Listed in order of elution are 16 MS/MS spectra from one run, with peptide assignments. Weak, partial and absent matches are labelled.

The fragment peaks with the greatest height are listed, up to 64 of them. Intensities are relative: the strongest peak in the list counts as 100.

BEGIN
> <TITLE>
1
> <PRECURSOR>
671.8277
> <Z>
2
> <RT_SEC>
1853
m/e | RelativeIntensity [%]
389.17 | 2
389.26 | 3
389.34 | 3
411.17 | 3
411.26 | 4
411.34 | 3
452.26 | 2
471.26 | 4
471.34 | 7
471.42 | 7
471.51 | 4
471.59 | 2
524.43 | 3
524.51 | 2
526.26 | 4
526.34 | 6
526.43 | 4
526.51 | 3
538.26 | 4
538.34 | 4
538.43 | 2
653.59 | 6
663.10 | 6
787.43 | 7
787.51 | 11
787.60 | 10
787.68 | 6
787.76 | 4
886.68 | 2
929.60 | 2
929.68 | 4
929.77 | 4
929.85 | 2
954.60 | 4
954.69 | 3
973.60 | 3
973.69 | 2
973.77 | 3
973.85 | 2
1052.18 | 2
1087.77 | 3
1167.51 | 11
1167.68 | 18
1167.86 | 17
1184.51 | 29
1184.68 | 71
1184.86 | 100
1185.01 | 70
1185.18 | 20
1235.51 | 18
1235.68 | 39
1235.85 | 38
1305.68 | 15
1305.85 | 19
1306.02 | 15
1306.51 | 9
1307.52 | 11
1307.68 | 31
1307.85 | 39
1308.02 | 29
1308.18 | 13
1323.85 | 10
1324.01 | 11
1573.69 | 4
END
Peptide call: ASPNSVNFHNQK
Confidence: medium, 80%
Measured neutral mass: 1341.641 Da
Ions assigned:
ion	m/z
y3	389.26
y4	526.34
b6-H2O	538.34
p-H2O++	663.10
y6	787.51
y7	886.68
b9	954.60
y8	973.60
y9	1087.77
y10-NH3	1167.68
y10	1184.86

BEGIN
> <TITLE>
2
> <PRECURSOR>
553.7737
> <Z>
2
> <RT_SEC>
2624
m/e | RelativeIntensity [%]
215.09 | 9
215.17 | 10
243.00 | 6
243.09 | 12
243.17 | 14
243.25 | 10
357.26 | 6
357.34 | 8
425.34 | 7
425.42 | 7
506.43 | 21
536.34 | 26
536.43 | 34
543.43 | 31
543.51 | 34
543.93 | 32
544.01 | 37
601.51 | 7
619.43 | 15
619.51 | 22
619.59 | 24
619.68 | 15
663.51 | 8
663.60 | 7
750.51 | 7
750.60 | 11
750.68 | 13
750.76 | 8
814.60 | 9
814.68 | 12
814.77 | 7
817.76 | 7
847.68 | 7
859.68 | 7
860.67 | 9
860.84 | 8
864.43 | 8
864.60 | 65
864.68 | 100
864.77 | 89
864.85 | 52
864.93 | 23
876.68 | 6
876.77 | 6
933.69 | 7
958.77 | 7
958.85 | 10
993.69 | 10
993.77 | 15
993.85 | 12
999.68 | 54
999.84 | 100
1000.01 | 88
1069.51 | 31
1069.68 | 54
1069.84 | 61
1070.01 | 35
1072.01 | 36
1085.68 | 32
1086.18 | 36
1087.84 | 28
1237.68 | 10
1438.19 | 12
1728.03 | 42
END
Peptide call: IENMIEETK
Confidence: fairly high, 85%
Modifications: none
Monoisotopic mass: 1105.5325 Da
Cleavages seen: 6 of 8
Source protein: Phosphate transport system regulatory protein PhoU (phoU, A0AAE2EID1)
Measured neutral mass: 1105.533 Da
Stretches of unproven order: T8-K9
Ions assigned:
ion	m/z
b2	243.17
b3	357.34
y4	506.43
y5	619.59
y6	750.68
y7-NH3	847.68
b7	859.68
y7	864.68
y8	993.77

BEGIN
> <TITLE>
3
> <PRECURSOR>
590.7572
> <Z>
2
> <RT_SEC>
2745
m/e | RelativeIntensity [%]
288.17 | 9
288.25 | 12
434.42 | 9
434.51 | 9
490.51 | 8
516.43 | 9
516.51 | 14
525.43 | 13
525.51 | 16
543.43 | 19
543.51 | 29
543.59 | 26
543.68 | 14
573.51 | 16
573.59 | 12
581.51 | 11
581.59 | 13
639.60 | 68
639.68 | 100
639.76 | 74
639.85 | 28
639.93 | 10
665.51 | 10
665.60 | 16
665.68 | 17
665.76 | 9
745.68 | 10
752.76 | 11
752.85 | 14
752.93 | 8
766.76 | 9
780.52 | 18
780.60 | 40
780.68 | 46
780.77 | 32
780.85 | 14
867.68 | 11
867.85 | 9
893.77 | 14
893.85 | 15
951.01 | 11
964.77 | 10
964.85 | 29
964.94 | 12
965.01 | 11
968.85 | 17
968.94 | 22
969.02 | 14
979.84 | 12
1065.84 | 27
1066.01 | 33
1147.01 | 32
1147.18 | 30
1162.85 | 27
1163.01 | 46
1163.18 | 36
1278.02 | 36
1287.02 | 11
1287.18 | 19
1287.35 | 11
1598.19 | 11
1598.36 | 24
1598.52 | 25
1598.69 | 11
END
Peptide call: TDALDC(cam)AMQR
Confidence: low, 55%
Measured neutral mass: 1179.500 Da
Ions assigned:
ion	m/z
b3	288.25
y3	434.42
b5	516.51
y5	665.68
y6	780.68
y7	893.85
y8	964.85

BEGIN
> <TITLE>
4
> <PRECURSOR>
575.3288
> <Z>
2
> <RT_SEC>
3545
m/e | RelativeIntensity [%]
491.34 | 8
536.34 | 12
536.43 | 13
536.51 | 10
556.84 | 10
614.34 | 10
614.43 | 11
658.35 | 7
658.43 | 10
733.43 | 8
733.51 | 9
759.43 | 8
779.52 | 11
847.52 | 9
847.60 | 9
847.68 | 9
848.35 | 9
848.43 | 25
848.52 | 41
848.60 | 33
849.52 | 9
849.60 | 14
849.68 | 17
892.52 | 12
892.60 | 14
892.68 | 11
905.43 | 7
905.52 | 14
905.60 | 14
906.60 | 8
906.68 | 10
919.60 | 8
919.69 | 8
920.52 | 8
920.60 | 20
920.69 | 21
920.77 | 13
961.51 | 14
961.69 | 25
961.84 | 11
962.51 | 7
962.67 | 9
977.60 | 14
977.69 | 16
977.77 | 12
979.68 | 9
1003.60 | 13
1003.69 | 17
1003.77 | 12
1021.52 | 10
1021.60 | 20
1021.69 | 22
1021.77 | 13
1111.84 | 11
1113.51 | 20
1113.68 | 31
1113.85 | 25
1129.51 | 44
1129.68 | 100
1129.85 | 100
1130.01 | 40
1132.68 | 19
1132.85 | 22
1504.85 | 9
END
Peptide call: KEIQDYLIK
Confidence: medium, 75%
Measured neutral mass: 1148.643 Da
Ions assigned:
ion	m/z
y4	536.43
b5	614.43
b6-H2O	759.43
y6	779.52
y7	892.60
b8	1003.69
y8	1021.69

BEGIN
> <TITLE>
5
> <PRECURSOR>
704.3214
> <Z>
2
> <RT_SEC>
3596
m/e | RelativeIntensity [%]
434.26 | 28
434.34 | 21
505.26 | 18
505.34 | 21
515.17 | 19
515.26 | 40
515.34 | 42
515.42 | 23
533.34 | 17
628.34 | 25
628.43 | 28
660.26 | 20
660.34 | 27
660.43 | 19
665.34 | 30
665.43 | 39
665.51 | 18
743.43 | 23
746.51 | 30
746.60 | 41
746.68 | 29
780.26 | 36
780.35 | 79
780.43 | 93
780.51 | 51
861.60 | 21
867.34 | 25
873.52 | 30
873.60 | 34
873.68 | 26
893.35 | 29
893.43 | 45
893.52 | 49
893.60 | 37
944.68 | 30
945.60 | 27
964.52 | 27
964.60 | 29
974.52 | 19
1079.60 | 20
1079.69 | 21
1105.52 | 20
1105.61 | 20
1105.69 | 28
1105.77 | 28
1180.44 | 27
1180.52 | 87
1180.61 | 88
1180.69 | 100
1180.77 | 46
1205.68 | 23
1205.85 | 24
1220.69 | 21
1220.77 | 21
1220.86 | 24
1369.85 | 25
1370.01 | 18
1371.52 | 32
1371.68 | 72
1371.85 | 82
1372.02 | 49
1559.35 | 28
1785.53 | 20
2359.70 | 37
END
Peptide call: (cam)-AVTDALDC(cam)AMQR
Confidence: medium, 70%
Measured neutral mass: 1406.628 Da
Ions assigned:
ion	m/z
y3	434.26
y4	505.34
b5	515.34
b6	628.43
y5	665.43
b7	743.43
y6	780.43
y7	893.52
y8	964.60
b9	974.52
y9	1079.69
b10	1105.69
y10	1180.69
a11	1205.68

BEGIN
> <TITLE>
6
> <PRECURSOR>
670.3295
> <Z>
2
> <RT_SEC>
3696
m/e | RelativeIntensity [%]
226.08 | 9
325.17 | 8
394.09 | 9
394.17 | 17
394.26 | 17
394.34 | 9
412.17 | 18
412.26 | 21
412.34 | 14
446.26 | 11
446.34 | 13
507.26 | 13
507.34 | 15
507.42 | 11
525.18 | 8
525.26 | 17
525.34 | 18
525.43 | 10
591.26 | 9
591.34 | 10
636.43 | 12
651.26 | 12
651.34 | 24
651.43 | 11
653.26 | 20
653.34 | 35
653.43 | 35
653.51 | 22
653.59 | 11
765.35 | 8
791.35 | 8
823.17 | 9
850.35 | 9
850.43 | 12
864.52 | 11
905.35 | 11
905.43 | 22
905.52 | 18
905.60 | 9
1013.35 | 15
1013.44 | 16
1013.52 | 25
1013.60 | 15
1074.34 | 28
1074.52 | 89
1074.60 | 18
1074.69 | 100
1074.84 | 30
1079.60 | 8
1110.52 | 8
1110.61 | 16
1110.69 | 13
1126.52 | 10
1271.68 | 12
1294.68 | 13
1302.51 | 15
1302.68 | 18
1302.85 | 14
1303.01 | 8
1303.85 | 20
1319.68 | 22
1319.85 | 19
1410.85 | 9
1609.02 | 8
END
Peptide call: SSFINSLTNN(deam)NK
Confidence: very low, 35%
Other contenders: SSFINSLTN(deam)NNK [very low, 30%]; SSFINSLTNNN(deam)K [very low, 5%]
Measured neutral mass: 1338.644 Da
Ions assigned (first sequence):
ion	m/z
y5	591.34
b6	636.43
y7	791.35
b8	850.43
y8	905.43
b10	1079.60

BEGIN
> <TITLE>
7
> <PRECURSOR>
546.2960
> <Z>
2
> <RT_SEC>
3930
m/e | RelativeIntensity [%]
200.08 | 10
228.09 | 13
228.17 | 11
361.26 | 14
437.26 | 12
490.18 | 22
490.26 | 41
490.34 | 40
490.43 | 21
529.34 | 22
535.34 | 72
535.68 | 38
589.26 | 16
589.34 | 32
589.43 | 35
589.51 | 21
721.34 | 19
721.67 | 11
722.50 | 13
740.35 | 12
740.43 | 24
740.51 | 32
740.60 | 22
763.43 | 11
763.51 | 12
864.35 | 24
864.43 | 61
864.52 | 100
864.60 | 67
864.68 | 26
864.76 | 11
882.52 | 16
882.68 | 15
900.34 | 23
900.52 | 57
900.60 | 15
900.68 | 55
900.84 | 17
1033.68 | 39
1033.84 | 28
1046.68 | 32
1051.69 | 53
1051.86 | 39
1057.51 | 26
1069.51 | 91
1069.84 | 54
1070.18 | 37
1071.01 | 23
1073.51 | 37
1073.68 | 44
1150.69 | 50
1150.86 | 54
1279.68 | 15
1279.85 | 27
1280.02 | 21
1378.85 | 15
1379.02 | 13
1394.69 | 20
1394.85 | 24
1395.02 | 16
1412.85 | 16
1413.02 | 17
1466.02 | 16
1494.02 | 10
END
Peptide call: unidentified
Measured neutral mass: 1090.577 Da

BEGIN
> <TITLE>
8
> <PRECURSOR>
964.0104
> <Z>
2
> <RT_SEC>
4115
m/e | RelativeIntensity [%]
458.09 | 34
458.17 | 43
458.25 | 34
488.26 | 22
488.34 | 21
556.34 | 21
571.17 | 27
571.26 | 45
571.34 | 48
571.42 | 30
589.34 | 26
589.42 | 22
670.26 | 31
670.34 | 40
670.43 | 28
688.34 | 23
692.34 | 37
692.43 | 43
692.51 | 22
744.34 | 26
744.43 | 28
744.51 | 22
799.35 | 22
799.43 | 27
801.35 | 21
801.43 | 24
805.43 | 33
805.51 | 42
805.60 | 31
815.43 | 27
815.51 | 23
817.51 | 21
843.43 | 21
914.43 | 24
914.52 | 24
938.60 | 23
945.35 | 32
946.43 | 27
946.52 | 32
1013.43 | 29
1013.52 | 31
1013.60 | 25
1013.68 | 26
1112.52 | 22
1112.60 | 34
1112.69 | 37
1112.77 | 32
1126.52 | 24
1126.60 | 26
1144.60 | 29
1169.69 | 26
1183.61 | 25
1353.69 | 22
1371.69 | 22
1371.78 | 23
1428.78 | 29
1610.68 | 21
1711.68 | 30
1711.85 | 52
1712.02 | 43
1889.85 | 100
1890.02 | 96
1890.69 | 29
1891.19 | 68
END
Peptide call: unidentified
Measured neutral mass: 1926.006 Da

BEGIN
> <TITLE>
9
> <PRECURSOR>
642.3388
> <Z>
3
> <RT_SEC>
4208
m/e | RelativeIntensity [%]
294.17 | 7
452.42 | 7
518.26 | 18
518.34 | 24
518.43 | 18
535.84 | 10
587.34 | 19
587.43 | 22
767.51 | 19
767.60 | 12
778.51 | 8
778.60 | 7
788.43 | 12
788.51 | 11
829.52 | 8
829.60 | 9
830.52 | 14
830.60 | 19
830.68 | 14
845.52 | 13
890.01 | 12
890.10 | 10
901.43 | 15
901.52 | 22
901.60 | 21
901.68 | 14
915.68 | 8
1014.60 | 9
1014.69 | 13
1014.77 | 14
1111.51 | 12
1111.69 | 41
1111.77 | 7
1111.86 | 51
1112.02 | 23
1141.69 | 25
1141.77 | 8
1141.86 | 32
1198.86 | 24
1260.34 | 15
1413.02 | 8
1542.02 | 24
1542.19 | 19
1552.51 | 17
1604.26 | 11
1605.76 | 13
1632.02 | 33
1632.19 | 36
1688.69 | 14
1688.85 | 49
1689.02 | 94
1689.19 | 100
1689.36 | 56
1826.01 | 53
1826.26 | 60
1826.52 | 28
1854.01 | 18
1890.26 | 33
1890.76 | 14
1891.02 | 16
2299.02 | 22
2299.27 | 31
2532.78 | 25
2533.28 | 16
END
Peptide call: (cam)-VHFELTPELSKPEVDK
Confidence: very low, 15%
Other contenders: VH(cam)FELTPELSKPEVDK [very low, 15%]
Measured neutral mass: 1923.995 Da
Ions assigned (first sequence):
ion	m/z
b2	294.17
y5	587.43
b15++	890.01
y8	915.68
y10	1141.86
y14	1632.19

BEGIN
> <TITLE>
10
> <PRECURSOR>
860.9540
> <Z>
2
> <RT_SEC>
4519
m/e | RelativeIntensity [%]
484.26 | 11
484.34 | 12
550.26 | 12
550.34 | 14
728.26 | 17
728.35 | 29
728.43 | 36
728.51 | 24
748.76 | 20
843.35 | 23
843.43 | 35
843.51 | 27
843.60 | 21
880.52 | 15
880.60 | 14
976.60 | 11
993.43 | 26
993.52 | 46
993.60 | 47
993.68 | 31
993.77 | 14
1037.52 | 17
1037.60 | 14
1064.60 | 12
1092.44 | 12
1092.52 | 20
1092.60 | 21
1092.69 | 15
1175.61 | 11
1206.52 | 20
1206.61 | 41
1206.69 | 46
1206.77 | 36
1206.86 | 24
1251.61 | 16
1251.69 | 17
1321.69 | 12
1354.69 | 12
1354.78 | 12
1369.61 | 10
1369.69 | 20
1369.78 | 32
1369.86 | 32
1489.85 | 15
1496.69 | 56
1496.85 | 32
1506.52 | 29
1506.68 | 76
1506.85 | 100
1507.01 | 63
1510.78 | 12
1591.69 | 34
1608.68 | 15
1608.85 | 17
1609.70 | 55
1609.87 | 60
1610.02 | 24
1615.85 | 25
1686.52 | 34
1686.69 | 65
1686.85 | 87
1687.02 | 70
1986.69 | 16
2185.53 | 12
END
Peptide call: ITHYNVLNTDVYLR
Confidence: fairly high, 90%
Modifications: none
Monoisotopic mass: 1719.8944 Da
Cleavages seen: 7 of 13
Source protein: Lysine--tRNA ligase (lysS, Q6MUG2)
Measured neutral mass: 1719.893 Da
Stretches of unproven order: I1-T2, N8-D10, V11-R14
Ions assigned:
ion	m/z
y4	550.34
b6	728.43
y7	880.52
y8-NH3	976.60
y8	993.60
y9	1092.60
y10	1206.69
y11	1369.86
y12-NH3	1489.85
y12	1506.85

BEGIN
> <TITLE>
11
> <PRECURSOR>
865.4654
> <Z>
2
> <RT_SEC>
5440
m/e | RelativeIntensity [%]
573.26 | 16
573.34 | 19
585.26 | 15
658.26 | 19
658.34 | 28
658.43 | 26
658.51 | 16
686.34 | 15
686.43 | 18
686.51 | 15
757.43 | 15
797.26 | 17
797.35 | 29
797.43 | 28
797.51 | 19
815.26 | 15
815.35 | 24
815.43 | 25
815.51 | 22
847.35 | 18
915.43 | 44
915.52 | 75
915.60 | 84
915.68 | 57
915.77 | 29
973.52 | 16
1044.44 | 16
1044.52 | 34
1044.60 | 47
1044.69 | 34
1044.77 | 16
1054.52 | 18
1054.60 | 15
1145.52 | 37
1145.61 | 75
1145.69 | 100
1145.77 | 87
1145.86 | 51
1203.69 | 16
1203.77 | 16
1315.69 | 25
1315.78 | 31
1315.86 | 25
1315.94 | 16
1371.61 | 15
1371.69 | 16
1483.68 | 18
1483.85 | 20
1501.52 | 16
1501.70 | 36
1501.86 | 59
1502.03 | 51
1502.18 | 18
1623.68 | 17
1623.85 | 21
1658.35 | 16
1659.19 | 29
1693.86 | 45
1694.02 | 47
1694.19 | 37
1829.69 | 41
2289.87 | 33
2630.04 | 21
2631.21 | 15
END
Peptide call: DIGEGLTEGTVAEVLVK
Confidence: high, 99%
Modifications: none
Monoisotopic mass: 1728.9145 Da
Cleavages seen: 8 of 16
Source protein: Dihydrolipoyl dehydrogenase (lpdA, A0AAE2EIN0)
Measured neutral mass: 1728.916 Da
Stretches of unproven order: D1-I2, G3-E4, G5-L6, G9-T10, A12-V14, L15-K17
Ions assigned:
ion	m/z
y11++	573.34
b6	585.26
y6	658.51
b7	686.43
y7	757.43
b8-H2O	797.35
b8	815.43
y9	915.60
b10	973.52
y10	1044.60
b11-H2O	1054.52
y11	1145.69
y13	1315.78
b14	1371.69
y15-H2O	1483.85
y15	1501.86

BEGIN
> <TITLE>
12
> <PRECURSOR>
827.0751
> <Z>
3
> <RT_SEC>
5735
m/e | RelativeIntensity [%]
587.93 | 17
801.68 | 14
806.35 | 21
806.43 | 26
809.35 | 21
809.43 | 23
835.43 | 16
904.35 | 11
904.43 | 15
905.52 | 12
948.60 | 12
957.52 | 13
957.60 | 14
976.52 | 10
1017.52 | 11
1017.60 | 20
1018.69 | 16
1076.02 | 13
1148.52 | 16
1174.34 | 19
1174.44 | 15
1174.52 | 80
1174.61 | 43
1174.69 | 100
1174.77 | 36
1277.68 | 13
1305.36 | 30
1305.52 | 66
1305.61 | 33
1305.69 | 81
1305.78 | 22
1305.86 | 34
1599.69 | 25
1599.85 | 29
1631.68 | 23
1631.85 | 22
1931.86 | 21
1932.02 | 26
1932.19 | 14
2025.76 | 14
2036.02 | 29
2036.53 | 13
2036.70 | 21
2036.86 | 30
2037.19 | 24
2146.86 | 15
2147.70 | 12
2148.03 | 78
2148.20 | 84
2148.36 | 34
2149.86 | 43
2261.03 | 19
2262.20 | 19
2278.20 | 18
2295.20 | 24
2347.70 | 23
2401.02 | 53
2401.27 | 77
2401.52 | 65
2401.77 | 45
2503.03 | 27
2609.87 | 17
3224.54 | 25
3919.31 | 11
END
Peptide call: SPFSEEETRIEPEIFNQLSAR
Confidence: medium, 65%
Measured neutral mass: 2478.203 Da
Ions assigned:
ion	m/z
y10++	587.93
b7	806.43
y7	835.43
y8	948.60
y16-H2O++	957.60
b17++	1017.60
y19++	1148.52
y10	1174.69
b11	1305.69
y16	1932.02
b18	2146.86
b18 isotope	2147.70
y18	2148.20
y19-NH3	2278.20
y19	2295.20

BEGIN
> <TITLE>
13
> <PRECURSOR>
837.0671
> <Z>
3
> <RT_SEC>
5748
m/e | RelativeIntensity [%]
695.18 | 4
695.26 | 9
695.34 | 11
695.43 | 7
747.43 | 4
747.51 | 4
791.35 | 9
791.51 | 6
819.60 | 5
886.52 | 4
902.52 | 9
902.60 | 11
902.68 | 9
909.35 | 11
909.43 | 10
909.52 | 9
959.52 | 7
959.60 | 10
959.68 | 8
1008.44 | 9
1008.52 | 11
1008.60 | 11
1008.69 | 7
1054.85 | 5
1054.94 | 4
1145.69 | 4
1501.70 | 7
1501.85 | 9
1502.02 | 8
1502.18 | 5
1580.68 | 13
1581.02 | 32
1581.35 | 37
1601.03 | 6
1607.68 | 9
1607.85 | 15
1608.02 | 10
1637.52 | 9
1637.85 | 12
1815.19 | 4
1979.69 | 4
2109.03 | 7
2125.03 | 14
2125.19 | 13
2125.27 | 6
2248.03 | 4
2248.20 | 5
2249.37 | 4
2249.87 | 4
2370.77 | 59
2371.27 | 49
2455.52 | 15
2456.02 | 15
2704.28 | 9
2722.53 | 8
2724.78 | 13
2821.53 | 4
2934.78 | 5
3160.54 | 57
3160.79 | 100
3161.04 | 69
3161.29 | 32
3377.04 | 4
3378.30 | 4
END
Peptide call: (cam)-AAAIIEYLGGEENIVDVDSC(cam)ASR
Confidence: very low, 35%
Measured neutral mass: 2508.179 Da
Ions assigned:
ion	m/z
y6	695.34
y13++	747.51
b8	902.60
y8	909.35
b9	959.60
y9	1008.52
b11	1145.69
b14	1501.85
b15	1601.03
y15	1607.85
b17	1815.19
y19-NH3	2109.03
b21	2248.20
b21 isotope	2249.37

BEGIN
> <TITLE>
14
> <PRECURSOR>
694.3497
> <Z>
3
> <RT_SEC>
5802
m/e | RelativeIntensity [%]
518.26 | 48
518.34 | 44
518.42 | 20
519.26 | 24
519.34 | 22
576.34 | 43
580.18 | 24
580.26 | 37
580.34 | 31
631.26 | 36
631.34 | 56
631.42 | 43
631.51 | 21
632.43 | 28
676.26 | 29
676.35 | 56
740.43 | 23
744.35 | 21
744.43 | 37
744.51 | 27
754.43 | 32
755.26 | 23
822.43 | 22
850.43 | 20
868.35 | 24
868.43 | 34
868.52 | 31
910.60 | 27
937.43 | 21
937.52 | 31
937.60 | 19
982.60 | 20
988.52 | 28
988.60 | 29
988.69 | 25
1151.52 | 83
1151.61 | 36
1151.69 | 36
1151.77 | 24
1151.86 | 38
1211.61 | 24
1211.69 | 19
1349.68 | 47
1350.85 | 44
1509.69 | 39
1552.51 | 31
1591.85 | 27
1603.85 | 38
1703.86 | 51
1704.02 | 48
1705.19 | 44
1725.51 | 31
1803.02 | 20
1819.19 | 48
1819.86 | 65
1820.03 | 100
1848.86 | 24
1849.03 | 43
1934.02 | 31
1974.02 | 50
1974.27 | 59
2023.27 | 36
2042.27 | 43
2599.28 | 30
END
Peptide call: FNDLLGHAYIDSNLFVDK
Confidence: low, 40%
Measured neutral mass: 2080.027 Da
Ions assigned:
ion	m/z
y7	822.43
b8-H2O	850.43
b8	868.43
y16++ or b16++	910.60
y8	937.52
y14	1591.85
y16-NH3 or b16-NH3	1803.02
b16 or y16	1819.86
y17	1934.02

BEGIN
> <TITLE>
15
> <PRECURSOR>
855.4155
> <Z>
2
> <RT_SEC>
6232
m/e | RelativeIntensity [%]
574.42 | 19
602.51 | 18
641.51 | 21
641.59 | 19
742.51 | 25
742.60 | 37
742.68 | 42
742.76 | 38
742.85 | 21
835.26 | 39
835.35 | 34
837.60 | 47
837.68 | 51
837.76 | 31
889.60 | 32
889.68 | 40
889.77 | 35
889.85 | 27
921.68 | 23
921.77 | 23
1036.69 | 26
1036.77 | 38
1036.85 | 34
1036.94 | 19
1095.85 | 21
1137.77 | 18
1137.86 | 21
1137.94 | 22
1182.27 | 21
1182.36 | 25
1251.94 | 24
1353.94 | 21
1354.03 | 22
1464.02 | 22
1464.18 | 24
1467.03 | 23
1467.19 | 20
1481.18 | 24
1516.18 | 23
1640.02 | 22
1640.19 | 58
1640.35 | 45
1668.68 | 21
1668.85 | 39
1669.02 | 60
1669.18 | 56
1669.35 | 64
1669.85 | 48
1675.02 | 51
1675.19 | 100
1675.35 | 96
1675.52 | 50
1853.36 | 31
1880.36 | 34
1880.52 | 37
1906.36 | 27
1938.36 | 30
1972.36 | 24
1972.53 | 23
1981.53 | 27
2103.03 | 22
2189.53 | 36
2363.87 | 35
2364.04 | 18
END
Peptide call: NDQTNTFTFSFFIK
Confidence: low, 55%
Measured neutral mass: 1708.816 Da
Ions assigned:
ion	m/z
y5	641.51
y7	889.68
y8	1036.77
y9	1137.94
y10	1251.94
y12-NH3	1464.02
y12	1481.18

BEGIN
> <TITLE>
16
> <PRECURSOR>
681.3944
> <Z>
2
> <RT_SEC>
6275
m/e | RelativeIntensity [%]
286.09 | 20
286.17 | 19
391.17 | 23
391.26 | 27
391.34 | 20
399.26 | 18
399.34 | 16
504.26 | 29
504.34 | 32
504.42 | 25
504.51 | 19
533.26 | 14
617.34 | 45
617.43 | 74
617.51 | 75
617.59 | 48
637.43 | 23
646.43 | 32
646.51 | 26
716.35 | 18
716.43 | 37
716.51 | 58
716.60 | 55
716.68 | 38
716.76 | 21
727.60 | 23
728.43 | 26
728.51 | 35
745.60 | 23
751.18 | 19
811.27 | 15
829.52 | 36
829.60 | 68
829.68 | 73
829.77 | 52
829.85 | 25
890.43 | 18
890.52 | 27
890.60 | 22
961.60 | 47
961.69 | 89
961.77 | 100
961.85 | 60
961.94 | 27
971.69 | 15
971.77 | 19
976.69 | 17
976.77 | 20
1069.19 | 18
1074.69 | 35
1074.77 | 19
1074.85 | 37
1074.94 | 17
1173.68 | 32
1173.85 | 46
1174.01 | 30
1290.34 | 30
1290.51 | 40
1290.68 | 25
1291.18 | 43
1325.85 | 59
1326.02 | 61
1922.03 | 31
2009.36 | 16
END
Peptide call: LGTNFLVLLESR
Confidence: fairly high, 90%
Modifications: none
Monoisotopic mass: 1360.7715 Da
Cleavages seen: 6 of 11
Source protein: Small ribosomal subunit protein uS4 (rpsD, Q6MTW7)
Measured neutral mass: 1360.774 Da
Stretches of unproven order: L1-N4, E10-R12
Ions assigned:
ion	m/z
y3	391.26
y4	504.34
b5	533.26
y5	617.51
b6	646.43
y6	716.51
b7-H2O	727.60
b7-NH3	728.43
b7	745.60
y7	829.68
b9	971.77
y8	976.77

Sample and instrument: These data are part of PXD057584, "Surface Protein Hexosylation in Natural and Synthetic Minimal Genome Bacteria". The study's record names Mycoplasmoides genitalium G37 and Mycoplasma mycoides subsp. capri str. GM12. The study tests whether the surface protein hexosylation system, which uses hexoses cleaved from exogenous oligosaccharides, is conserved in minimal-genome mycoplasmas, including the synthetic minimal bacterium JCVI-Syn3A. Membrane-enriched proteins were digested and analysed by LC-MS/MS to find hexosylated peptides and sites. Stationary-phase cells grown in SP4 with maltose, PBS-washed, osmotically lysed, membranes pelleted at 36,000 x g; Rapigest, reduction/alkylation, trypsin/Lys-C digest, C18 cleanup; nanoLC C18 on Orbitrap Velos Pro, top-18 CID DDA. Proteins were cut into peptides with trypsin. MS used: LTQ Orbitrap Velos Pro. MS2 resolution: low (0.5 m/z tolerance).